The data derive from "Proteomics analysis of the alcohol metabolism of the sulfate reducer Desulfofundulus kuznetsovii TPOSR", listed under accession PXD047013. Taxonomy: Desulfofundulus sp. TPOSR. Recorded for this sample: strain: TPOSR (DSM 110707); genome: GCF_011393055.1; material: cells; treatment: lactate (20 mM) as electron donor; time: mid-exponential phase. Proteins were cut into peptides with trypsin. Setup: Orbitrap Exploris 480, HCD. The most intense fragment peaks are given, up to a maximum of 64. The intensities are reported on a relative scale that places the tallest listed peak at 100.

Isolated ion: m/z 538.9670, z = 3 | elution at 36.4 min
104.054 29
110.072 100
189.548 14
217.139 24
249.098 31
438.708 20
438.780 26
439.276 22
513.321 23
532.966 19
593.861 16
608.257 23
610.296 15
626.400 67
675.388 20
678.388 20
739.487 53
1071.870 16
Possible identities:
- EHMDIIHLLQIPR [90%]
PTMs: none; Molecular formula: C72H119N21O19S; Precursor mass error: +4.9 ppm; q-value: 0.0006; Source protein: Selenocysteine-specific elongation factor (SAMN02745219_02517, A0A1M6J5V9); Observed mass: 1613.879 Da; Order taken from the database: E1-I6, Q10-R13
What each peak is: 104.05 immonium M; 110.07 immonium H; 249.10 b2-H2O; 438.71 b7²⁺; 438.78 y7²⁺; 513.32 y4; 532.97 parent-H2O³⁺; 608.26 b5-H2O; 626.40 y5; 739.49 y6